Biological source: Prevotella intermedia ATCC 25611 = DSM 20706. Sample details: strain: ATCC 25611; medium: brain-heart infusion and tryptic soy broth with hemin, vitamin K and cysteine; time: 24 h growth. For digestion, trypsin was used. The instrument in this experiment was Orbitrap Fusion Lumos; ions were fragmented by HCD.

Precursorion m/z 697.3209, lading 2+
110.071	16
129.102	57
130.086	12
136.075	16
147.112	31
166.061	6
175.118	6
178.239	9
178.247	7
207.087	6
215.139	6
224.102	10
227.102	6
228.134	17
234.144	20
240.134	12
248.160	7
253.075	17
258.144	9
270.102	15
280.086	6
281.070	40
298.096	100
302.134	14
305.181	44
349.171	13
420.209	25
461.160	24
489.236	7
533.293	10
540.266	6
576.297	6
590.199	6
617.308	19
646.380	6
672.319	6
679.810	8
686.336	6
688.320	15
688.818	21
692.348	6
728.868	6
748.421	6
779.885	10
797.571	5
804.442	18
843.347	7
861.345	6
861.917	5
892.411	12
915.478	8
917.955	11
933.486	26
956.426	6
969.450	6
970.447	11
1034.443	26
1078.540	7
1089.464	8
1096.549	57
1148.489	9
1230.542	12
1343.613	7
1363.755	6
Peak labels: 147.112 y1 | 248.160 y2 | 305.181 y3 | 420.209 y4 | 533.293 y5 | 646.380 y6 | 804.442 y8 | 933.486 y9 | 1096.549 y10 | 617.308 y11++ | 298.096 b2 | 461.160 b3 | 590.199 b4 | 1089.464 b9 | 129.102 y1-H2O | 130.086 y1-NH3 | 915.478 y9-H2O | 1078.540 y10-H2O | 540.266 y10-NH3++ | 280.086 b2-H2O | 843.347 b7-H2O | 956.426 b8-H2O | 270.102 a2 | 688.320 precursor-H2O++ | 215.139 internal TL | 110.071 immonium H | 136.075 immonium Y | 688.818 precursor-H2O++ isotope
Hits: {"C(cam)HYEGTLIDGTK": "99%"}
Molecular formula: C59H92N16O21S
Precursor error: -5.1 ppm
Share of listed intensity explained: 61%
Precursor neutral mass: 1392.627 Da
Order not fixed by the main ion series: G5-T6